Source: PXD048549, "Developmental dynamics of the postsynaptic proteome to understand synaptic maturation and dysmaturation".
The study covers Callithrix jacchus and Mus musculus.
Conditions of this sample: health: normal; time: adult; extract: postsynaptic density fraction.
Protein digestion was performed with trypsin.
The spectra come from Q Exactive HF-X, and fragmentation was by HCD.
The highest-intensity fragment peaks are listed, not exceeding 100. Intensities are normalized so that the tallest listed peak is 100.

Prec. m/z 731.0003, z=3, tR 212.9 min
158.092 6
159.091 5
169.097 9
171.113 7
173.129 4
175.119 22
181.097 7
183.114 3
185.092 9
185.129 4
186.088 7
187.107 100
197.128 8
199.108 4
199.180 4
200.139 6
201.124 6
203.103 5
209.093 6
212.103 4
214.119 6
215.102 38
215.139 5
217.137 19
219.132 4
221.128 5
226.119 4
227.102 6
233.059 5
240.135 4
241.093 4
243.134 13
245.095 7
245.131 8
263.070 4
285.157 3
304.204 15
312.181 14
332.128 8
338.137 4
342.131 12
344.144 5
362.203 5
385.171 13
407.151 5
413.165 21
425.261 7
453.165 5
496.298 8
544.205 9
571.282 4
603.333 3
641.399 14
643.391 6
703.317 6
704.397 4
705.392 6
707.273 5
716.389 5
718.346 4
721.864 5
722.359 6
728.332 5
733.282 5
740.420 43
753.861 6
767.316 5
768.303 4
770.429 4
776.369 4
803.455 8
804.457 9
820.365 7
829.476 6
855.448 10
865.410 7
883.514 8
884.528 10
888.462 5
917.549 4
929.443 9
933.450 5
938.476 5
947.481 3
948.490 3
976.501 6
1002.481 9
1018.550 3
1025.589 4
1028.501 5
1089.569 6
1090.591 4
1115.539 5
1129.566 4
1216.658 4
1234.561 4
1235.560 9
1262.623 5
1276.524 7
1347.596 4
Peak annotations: y1 175.12, y2 312.18, y3 425.26, y4 496.30, y6 740.42, y7 855.45, y8 1002.48, y10 1262.62, y12++ 753.86, b2 215.10, b3 344.14, y1-NH3 158.09, y4-NH3++ 240.14, y6-NH3++ 362.20, y8-CH4SO 938.48, y12-CH4SO++ 721.86, a2 187.11, int PED 342.13, int PEDPM(ox)F 733.28
Best hit: DVEPEDPM(ox)FLM(ox)DPFAIHR
Conf.: high, 99%
Calculated monoisotopic mass: 2189.9762 Da
Error: +1.3 ppm
Bonds covered: 11 of 17
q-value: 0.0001
Observed mass: 2189.979 Da